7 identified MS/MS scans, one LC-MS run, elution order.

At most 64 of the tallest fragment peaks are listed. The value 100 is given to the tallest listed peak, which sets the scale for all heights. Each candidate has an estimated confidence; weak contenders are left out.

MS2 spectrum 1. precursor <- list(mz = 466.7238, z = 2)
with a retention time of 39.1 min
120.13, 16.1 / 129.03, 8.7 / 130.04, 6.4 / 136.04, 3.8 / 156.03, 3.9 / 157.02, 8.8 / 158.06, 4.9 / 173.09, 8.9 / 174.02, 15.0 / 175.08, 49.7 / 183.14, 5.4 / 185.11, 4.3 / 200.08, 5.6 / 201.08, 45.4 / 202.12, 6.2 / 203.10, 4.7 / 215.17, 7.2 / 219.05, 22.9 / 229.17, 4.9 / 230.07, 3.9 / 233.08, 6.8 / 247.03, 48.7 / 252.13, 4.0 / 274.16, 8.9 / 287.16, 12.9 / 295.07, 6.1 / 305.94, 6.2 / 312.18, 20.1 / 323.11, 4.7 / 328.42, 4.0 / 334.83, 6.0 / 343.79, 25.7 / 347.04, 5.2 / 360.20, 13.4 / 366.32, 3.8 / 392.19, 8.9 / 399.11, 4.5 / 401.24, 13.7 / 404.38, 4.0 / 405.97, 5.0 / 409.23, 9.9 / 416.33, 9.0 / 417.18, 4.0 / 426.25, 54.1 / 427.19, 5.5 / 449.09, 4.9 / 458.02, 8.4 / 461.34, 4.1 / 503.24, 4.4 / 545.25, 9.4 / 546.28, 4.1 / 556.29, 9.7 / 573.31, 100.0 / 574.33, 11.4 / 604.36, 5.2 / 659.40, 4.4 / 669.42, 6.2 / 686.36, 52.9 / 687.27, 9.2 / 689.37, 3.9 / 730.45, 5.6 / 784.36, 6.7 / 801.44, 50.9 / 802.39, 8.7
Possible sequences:
1. MDLFNHR | 99%
Matched intensity: 68%
Stretches of unproven order: none
Assigned peaks:
120.13, 16.1 = imm F / 129.03, 8.7 = n/a / 130.04, 6.4 = n/a / 136.04, 3.8 = n/a / 156.03, 3.9 = n/a / 157.02, 8.8 = n/a / 158.06, 4.9 = n/a / 173.09, 8.9 = n/a / 174.02, 15.0 = n/a / 175.08, 49.7 = y1 / 183.14, 5.4 = n/a / 185.11, 4.3 = n/a / 200.08, 5.6 = n/a / 201.08, 45.4 = n/a / 202.12, 6.2 = n/a / 203.10, 4.7 = n/a / 215.17, 7.2 = n/a / 219.05, 22.9 = a2 / 229.17, 4.9 = b2-H2O / 230.07, 3.9 = n/a / 233.08, 6.8 = n/a / 247.03, 48.7 = b2 / 252.13, 4.0 = n/a / 274.16, 8.9 = n/a / 287.16, 12.9 = y4++ / 295.07, 6.1 = y2-NH3 / 305.94, 6.2 = n/a / 312.18, 20.1 = y2 / 323.11, 4.7 = n/a / 328.42, 4.0 = n/a / 334.83, 6.0 = n/a / 343.79, 25.7 = y5++ / 347.04, 5.2 = n/a / 360.20, 13.4 = b3 / 366.32, 3.8 = n/a / 392.19, 8.9 = y6-H2O++ / 399.11, 4.5 = n/a / 401.24, 13.7 = y6++ / 404.38, 4.0 = n/a / 405.97, 5.0 = n/a / 409.23, 9.9 = y3-NH3 / 416.33, 9.0 = n/a / 417.18, 4.0 = n/a / 426.25, 54.1 = y3 / 427.19, 5.5 = y3 13C / 449.09, 4.9 = n/a / 458.02, 8.4 = prec-H2O++ / 461.34, 4.1 = n/a / 503.24, 4.4 = n/a / 545.25, 9.4 = n/a / 546.28, 4.1 = n/a / 556.29, 9.7 = y4-NH3 / 573.31, 100.0 = y4 / 574.33, 11.4 = y4 13C / 604.36, 5.2 = n/a / 659.40, 4.4 = n/a / 669.42, 6.2 = y5-NH3 / 686.36, 52.9 = y5 / 687.27, 9.2 = y5 13C / 689.37, 3.9 = n/a / 730.45, 5.6 = n/a / 784.36, 6.7 = y6-NH3 / 801.44, 50.9 = y6 / 802.39, 8.7 = y6 13C

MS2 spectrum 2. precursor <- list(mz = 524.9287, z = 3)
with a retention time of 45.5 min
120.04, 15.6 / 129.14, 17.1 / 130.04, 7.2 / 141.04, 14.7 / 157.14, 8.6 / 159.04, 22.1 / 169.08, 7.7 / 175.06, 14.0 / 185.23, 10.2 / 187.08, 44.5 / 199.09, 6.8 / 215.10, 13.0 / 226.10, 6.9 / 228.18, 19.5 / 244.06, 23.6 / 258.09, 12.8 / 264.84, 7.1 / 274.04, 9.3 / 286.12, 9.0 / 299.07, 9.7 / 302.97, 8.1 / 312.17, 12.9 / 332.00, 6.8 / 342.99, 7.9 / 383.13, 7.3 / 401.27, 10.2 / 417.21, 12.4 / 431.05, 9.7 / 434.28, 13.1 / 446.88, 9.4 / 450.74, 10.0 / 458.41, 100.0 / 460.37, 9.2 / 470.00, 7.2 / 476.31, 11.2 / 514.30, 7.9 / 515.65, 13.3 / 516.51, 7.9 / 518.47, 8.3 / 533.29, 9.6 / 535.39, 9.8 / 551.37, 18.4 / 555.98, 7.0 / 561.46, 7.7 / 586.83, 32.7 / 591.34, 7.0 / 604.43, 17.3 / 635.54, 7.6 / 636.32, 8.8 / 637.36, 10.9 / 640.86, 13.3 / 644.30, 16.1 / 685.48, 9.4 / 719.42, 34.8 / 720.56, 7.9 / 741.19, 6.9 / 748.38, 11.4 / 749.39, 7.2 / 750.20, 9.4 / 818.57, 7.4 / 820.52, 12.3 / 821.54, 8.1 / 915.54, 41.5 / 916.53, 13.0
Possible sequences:
1. ADVDAGEPVDAVMKR | 99%
Matched intensity: 51%
Protein match: DNA-directed DNA polymerase (N4G62_10525, A0ABU5LRV8)
Protein positions: 262-276
Stretches of unproven order: A1-D2, G6-E7, M13-K14
Assigned peaks:
120.04, 15.6 = n/a / 129.14, 17.1 = n/a / 130.04, 7.2 = n/a / 141.04, 14.7 = n/a / 157.14, 8.6 = y1-H2O / 159.04, 22.1 = a2 / 169.08, 7.7 = b2-H2O / 175.06, 14.0 = y1 / 185.23, 10.2 = n/a / 187.08, 44.5 = b2 / 199.09, 6.8 = n/a / 215.10, 13.0 = n/a / 226.10, 6.9 = n/a / 228.18, 19.5 = n/a / 244.06, 23.6 = n/a / 258.09, 12.8 = n/a / 264.84, 7.1 = n/a / 274.04, 9.3 = n/a / 286.12, 9.0 = b3 / 299.07, 9.7 = n/a / 302.97, 8.1 = n/a / 312.17, 12.9 = n/a / 332.00, 6.8 = n/a / 342.99, 7.9 = n/a / 383.13, 7.3 = b4-H2O / 401.27, 10.2 = n/a / 417.21, 12.4 = y3-NH3 / 431.05, 9.7 = n/a / 434.28, 13.1 = y3 / 446.88, 9.4 = n/a / 450.74, 10.0 = n/a / 458.41, 100.0 = y8++ / 460.37, 9.2 = n/a / 470.00, 7.2 = n/a / 476.31, 11.2 = b10-H2O++ / 514.30, 7.9 = n/a / 515.65, 13.3 = n/a / 516.51, 7.9 = n/a / 518.47, 8.3 = n/a / 533.29, 9.6 = y4 / 535.39, 9.8 = n/a / 551.37, 18.4 = y10++ / 555.98, 7.0 = n/a / 561.46, 7.7 = b12-H2O++ / 586.83, 32.7 = y11++ / 591.34, 7.0 = n/a / 604.43, 17.3 = y5 / 635.54, 7.6 = n/a / 636.32, 8.8 = n/a / 637.36, 10.9 = n/a / 640.86, 13.3 = n/a / 644.30, 16.1 = y12++ / 685.48, 9.4 = n/a / 719.42, 34.8 = y6 / 720.56, 7.9 = y6 13C / 741.19, 6.9 = n/a / 748.38, 11.4 = n/a / 749.39, 7.2 = n/a / 750.20, 9.4 = n/a / 818.57, 7.4 = y7 / 820.52, 12.3 = n/a / 821.54, 8.1 = n/a / 915.54, 41.5 = y8 / 916.53, 13.0 = y8 13C

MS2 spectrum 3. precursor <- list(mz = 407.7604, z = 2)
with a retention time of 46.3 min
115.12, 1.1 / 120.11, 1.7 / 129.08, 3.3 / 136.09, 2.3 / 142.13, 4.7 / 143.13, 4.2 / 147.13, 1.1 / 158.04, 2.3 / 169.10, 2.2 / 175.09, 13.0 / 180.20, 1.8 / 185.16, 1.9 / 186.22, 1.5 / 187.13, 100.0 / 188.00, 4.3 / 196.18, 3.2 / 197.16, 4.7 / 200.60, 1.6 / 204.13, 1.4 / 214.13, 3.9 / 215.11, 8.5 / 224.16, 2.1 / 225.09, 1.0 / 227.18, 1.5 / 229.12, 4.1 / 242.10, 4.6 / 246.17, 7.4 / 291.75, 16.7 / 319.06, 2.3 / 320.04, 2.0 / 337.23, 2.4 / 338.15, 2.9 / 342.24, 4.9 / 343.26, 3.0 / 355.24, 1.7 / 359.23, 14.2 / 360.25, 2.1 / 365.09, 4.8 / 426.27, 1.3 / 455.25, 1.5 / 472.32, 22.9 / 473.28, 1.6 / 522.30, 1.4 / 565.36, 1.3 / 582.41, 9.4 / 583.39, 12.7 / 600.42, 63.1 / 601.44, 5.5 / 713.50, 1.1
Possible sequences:
1. TIQILAR | 99%
Matched intensity: 75%
Stretches of unproven order: T1-I2
Assigned peaks:
115.12, 1.1 = n/a / 120.11, 1.7 = n/a / 129.08, 3.3 = n/a / 136.09, 2.3 = n/a / 142.13, 4.7 = n/a / 143.13, 4.2 = n/a / 147.13, 1.1 = n/a / 158.04, 2.3 = y1-NH3 / 169.10, 2.2 = n/a / 175.09, 13.0 = y1 / 180.20, 1.8 = n/a / 185.16, 1.9 = n/a / 186.22, 1.5 = n/a / 187.13, 100.0 = a2 / 188.00, 4.3 = n/a / 196.18, 3.2 = n/a / 197.16, 4.7 = b2-H2O / 200.60, 1.6 = n/a / 204.13, 1.4 = n/a / 214.13, 3.9 = n/a / 215.11, 8.5 = b2 / 224.16, 2.1 = n/a / 225.09, 1.0 = n/a / 227.18, 1.5 = n/a / 229.12, 4.1 = y2-NH3 / 242.10, 4.6 = n/a / 246.17, 7.4 = y2 / 291.75, 16.7 = n/a / 319.06, 2.3 = n/a / 320.04, 2.0 = n/a / 337.23, 2.4 = n/a / 338.15, 2.9 = n/a / 342.24, 4.9 = y3-NH3 / 343.26, 3.0 = n/a / 355.24, 1.7 = n/a / 359.23, 14.2 = y3 / 360.25, 2.1 = y3 13C / 365.09, 4.8 = n/a / 426.27, 1.3 = n/a / 455.25, 1.5 = n/a / 472.32, 22.9 = y4 / 473.28, 1.6 = y4 13C / 522.30, 1.4 = n/a / 565.36, 1.3 = n/a / 582.41, 9.4 = y5-H2O / 583.39, 12.7 = y5-NH3 / 600.42, 63.1 = y5 / 601.44, 5.5 = y5 13C / 713.50, 1.1 = n/a

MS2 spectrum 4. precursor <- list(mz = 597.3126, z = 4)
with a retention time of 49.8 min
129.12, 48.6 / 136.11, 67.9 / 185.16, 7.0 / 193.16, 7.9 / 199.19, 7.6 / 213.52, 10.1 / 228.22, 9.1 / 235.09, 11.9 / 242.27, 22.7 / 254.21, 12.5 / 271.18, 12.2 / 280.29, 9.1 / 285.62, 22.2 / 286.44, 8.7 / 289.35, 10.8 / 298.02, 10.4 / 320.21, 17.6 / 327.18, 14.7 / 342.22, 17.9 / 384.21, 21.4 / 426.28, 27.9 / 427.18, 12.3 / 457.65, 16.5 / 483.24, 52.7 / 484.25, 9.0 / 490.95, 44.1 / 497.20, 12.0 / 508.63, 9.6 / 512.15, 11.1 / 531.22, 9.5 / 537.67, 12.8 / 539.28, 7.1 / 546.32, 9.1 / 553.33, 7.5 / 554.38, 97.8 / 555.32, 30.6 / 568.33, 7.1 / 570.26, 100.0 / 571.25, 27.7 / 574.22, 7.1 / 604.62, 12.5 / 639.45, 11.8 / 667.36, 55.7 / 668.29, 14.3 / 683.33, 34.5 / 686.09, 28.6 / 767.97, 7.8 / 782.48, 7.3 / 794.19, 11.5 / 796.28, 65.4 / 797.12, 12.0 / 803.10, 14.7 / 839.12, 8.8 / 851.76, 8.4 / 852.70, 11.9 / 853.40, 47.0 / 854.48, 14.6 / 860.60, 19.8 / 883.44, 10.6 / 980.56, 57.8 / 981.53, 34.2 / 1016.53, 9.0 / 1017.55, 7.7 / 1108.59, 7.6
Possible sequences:
1. NRPEGLEGYYVKPTVLSGHNR | 99%
Matched intensity: 77%
Stretches of unproven order: N1-R2, P3-E4, H19-R21
Assigned peaks:
129.12, 48.6 = n/a / 136.11, 67.9 = imm Y / 185.16, 7.0 = n/a / 193.16, 7.9 = n/a / 199.19, 7.6 = n/a / 213.52, 10.1 = n/a / 228.22, 9.1 = n/a / 235.09, 11.9 = n/a / 242.27, 22.7 = y4++ / 254.21, 12.5 = b2-NH3 / 271.18, 12.2 = b2 / 280.29, 9.1 = n/a / 285.62, 22.2 = y5++ / 286.44, 8.7 = n/a / 289.35, 10.8 = n/a / 298.02, 10.4 = n/a / 320.21, 17.6 = n/a / 327.18, 14.7 = n/a / 342.22, 17.9 = y6++ / 384.21, 21.4 = n/a / 426.28, 27.9 = y3 / 427.18, 12.3 = n/a / 457.65, 16.5 = y12+++ / 483.24, 52.7 = y4 / 484.25, 9.0 = y4 13C / 490.95, 44.1 = y9++ / 497.20, 12.0 = b4 / 508.63, 9.6 = n/a / 512.15, 11.1 = y13+++ / 531.22, 9.5 = y14+++ / 537.67, 12.8 = n/a / 539.28, 7.1 = n/a / 546.32, 9.1 = n/a / 553.33, 7.5 = y5-NH3 / 554.38, 97.8 = b5 / 555.32, 30.6 = b5 13C / 568.33, 7.1 = n/a / 570.26, 100.0 = y5 / 571.25, 27.7 = y5 13C / 574.22, 7.1 = y15+++ / 604.62, 12.5 = y11++ / 639.45, 11.8 = n/a / 667.36, 55.7 = b6 / 668.29, 14.3 = b6 13C / 683.33, 34.5 = y6 / 686.09, 28.6 = y12++ / 767.97, 7.8 = n/a / 782.48, 7.3 = y7 / 794.19, 11.5 = n/a / 796.28, 65.4 = y14++ or b7 / 797.12, 12.0 = n/a / 803.10, 14.7 = b14++ / 839.12, 8.8 = n/a / 851.76, 8.4 = n/a / 852.70, 11.9 = b15++ / 853.40, 47.0 = b8 / 854.48, 14.6 = b8 13C / 860.60, 19.8 = y15++ / 883.44, 10.6 = y8 / 980.56, 57.8 = y9 / 981.53, 34.2 = y9 13C / 1016.53, 9.0 = b9 / 1017.55, 7.7 = n/a / 1108.59, 7.6 = y10

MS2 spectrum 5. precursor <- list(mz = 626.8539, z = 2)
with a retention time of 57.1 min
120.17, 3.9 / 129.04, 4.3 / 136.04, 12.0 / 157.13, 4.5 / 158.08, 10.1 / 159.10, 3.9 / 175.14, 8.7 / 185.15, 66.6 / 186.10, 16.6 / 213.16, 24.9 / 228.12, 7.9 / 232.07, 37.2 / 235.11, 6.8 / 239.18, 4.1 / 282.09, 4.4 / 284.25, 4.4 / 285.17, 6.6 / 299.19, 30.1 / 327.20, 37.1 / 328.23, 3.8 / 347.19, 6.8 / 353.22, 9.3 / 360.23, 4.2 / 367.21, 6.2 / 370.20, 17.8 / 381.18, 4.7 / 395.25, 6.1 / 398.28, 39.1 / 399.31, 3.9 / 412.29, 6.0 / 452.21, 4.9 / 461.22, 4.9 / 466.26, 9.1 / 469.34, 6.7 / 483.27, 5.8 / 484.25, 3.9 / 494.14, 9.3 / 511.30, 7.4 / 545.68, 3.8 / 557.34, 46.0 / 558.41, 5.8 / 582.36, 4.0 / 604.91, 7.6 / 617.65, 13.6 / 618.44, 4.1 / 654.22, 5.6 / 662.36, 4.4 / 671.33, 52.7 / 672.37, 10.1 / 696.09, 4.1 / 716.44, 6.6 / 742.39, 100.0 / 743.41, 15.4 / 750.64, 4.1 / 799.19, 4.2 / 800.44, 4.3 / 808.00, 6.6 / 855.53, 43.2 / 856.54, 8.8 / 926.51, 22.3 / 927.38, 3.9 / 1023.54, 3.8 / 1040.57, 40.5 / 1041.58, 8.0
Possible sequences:
1. LVNAVGAAPDIGR | 99%
Matched intensity: 53%
Protein match: Plasmid partitioning protein RepB (DLJ82_5014, A0A2Z4YQL1)
Protein positions: 215-227
Stretches of unproven order: L1-V2, V5-A8, P9-I11
Assigned peaks:
120.17, 3.9 = n/a / 129.04, 4.3 = n/a / 136.04, 12.0 = n/a / 157.13, 4.5 = y1-H2O / 158.08, 10.1 = y1-NH3 / 159.10, 3.9 = n/a / 175.14, 8.7 = y1 / 185.15, 66.6 = a2 / 186.10, 16.6 = n/a / 213.16, 24.9 = b2 / 228.12, 7.9 = n/a / 232.07, 37.2 = y2 / 235.11, 6.8 = n/a / 239.18, 4.1 = n/a / 282.09, 4.4 = n/a / 284.25, 4.4 = n/a / 285.17, 6.6 = n/a / 299.19, 30.1 = a3 / 327.20, 37.1 = b3 / 328.23, 3.8 = n/a / 347.19, 6.8 = n/a / 353.22, 9.3 = n/a / 360.23, 4.2 = n/a / 367.21, 6.2 = n/a / 370.20, 17.8 = n/a / 381.18, 4.7 = b4-NH3 / 395.25, 6.1 = n/a / 398.28, 39.1 = b4 / 399.31, 3.9 = b4 13C / 412.29, 6.0 = n/a / 452.21, 4.9 = n/a / 461.22, 4.9 = n/a / 466.26, 9.1 = n/a / 469.34, 6.7 = a5 / 483.27, 5.8 = n/a / 484.25, 3.9 = n/a / 494.14, 9.3 = n/a / 511.30, 7.4 = n/a / 545.68, 3.8 = n/a / 557.34, 46.0 = y5 / 558.41, 5.8 = y5 13C / 582.36, 4.0 = n/a / 604.91, 7.6 = n/a / 617.65, 13.6 = prec-H2O++ / 618.44, 4.1 = n/a / 654.22, 5.6 = n/a / 662.36, 4.4 = n/a / 671.33, 52.7 = n/a / 672.37, 10.1 = n/a / 696.09, 4.1 = n/a / 716.44, 6.6 = n/a / 742.39, 100.0 = n/a / 743.41, 15.4 = n/a / 750.64, 4.1 = n/a / 799.19, 4.2 = n/a / 800.44, 4.3 = n/a / 808.00, 6.6 = n/a / 855.53, 43.2 = y9 / 856.54, 8.8 = y9 13C / 926.51, 22.3 = y10 / 927.38, 3.9 = y10 13C / 1023.54, 3.8 = y11-NH3 / 1040.57, 40.5 = y11 / 1041.58, 8.0 = y11 13C

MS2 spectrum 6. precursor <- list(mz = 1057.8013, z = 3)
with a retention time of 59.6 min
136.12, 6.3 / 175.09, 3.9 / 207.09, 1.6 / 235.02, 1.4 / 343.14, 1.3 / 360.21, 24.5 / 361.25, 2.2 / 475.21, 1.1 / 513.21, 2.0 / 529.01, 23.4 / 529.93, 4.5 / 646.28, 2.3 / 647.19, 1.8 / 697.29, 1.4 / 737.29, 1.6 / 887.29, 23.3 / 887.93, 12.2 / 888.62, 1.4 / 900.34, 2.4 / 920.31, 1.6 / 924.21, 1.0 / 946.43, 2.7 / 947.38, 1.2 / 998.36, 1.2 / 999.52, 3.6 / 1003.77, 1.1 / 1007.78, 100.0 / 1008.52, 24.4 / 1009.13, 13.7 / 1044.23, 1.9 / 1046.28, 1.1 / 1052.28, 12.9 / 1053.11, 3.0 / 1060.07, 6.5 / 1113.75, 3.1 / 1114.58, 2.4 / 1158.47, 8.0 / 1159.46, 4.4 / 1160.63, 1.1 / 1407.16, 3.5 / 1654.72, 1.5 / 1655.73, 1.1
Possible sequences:
1. YAYDYNRPDPAYGGYYADRYYVDNAR | 90%
Matched intensity: 63%
Stretches of unproven order: Y1-D4, Y5-R7, P8-D9, P10-D18, Y20-V22, N24-A25
Assigned peaks:
136.12, 6.3 = n/a / 175.09, 3.9 = y1 / 207.09, 1.6 = n/a / 235.02, 1.4 = n/a / 343.14, 1.3 = n/a / 360.21, 24.5 = y3 / 361.25, 2.2 = y3 13C / 475.21, 1.1 = y4 / 513.21, 2.0 = b4 / 529.01, 23.4 = y8++ / 529.93, 4.5 = n/a / 646.28, 2.3 = n/a / 647.19, 1.8 = n/a / 697.29, 1.4 = n/a / 737.29, 1.6 = n/a / 887.29, 23.3 = y22+++ / 887.93, 12.2 = n/a / 888.62, 1.4 = n/a / 900.34, 2.4 = y7 / 920.31, 1.6 = n/a / 924.21, 1.0 = n/a / 946.43, 2.7 = b7 / 947.38, 1.2 = b7 13C / 998.36, 1.2 = n/a / 999.52, 3.6 = n/a / 1003.77, 1.1 = n/a / 1007.78, 100.0 = y17++ / 1008.52, 24.4 = n/a / 1009.13, 13.7 = n/a / 1044.23, 1.9 = n/a / 1046.28, 1.1 = n/a / 1052.28, 12.9 = n/a / 1053.11, 3.0 = n/a / 1060.07, 6.5 = n/a / 1113.75, 3.1 = y19++ / 1114.58, 2.4 = n/a / 1158.47, 8.0 = b9 / 1159.46, 4.4 = b9 13C / 1160.63, 1.1 = n/a / 1407.16, 3.5 = n/a / 1654.72, 1.5 = n/a / 1655.73, 1.1 = n/a

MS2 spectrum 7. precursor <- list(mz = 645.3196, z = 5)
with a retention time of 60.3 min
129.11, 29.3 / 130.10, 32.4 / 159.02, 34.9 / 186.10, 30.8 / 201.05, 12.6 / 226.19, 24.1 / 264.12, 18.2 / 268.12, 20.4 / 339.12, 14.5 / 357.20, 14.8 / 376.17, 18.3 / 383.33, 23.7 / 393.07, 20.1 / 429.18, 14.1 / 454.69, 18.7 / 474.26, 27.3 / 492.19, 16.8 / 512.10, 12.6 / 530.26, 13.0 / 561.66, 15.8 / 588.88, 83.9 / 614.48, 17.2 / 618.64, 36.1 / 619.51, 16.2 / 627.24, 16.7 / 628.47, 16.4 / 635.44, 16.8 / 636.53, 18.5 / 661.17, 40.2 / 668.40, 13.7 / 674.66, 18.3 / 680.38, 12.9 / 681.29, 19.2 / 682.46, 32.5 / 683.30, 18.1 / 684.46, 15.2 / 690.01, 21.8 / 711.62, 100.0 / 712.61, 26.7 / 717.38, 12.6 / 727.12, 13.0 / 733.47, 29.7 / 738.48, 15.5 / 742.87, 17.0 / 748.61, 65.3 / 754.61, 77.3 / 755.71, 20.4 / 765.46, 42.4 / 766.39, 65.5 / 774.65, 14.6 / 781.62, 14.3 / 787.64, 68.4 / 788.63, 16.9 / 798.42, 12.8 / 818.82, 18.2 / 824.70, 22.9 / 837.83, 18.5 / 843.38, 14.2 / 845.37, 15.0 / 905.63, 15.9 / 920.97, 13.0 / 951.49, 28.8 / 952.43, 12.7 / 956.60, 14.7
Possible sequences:
1. QYTVWGQVESGM[Oxidation]EHVDALPKGEPPRNPGK | 90%
Matched intensity: 46%
Stretches of unproven order: Q1-T3, W5-V8, G11-M12, E13-V15, D16-L18, P19-K20, G21-E22, P24-K29
Assigned peaks:
129.11, 29.3 = y1-H2O / 130.10, 32.4 = n/a / 159.02, 34.9 = imm W / 186.10, 30.8 = y2-H2O / 201.05, 12.6 = n/a / 226.19, 24.1 = n/a / 264.12, 18.2 = a2 / 268.12, 20.4 = n/a / 339.12, 14.5 = n/a / 357.20, 14.8 = n/a / 376.17, 18.3 = b3-NH3 / 383.33, 23.7 = y7++ / 393.07, 20.1 = b3 / 429.18, 14.1 = n/a / 454.69, 18.7 = n/a / 474.26, 27.3 = b4-H2O / 492.19, 16.8 = b4 / 512.10, 12.6 = n/a / 530.26, 13.0 = n/a / 561.66, 15.8 = n/a / 588.88, 83.9 = y11++ / 614.48, 17.2 = n/a / 618.64, 36.1 = n/a / 619.51, 16.2 = n/a / 627.24, 16.7 = n/a / 628.47, 16.4 = n/a / 635.44, 16.8 = n/a / 636.53, 18.5 = n/a / 661.17, 40.2 = n/a / 668.40, 13.7 = y6 / 674.66, 18.3 = n/a / 680.38, 12.9 = n/a / 681.29, 19.2 = n/a / 682.46, 32.5 = y19+++ / 683.30, 18.1 = n/a / 684.46, 15.2 = n/a / 690.01, 21.8 = n/a / 711.62, 100.0 = y20+++ / 712.61, 26.7 = n/a / 717.38, 12.6 = b6-H2O / 727.12, 13.0 = n/a / 733.47, 29.7 = n/a / 738.48, 15.5 = y14++ / 742.87, 17.0 = n/a / 748.61, 65.3 = n/a / 754.61, 77.3 = y21+++ / 755.71, 20.4 = n/a / 765.46, 42.4 = y7 / 766.39, 65.5 = n/a / 774.65, 14.6 = n/a / 781.62, 14.3 = n/a / 787.64, 68.4 = y22+++ or y15++ / 788.63, 16.9 = n/a / 798.42, 12.8 = n/a / 818.82, 18.2 = n/a / 824.70, 22.9 = n/a / 837.83, 18.5 = n/a / 843.38, 14.2 = n/a / 845.37, 15.0 = b7-H2O / 905.63, 15.9 = n/a / 920.97, 13.0 = y17++ / 951.49, 28.8 = y9 / 952.43, 12.7 = y9 13C / 956.60, 14.7 = n/a

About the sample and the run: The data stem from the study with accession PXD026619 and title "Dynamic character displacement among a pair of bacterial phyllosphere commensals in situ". Species listed for the study: Rhizobium sp. Leaf68 and Sphingomonas sp. Leaf257. Protein cleavage by trypsin. Fragmentation: HCD; instrument: Orbitrap Fusion. Low-resolution MS/MS; allow 0.5 m/z on fragment masses.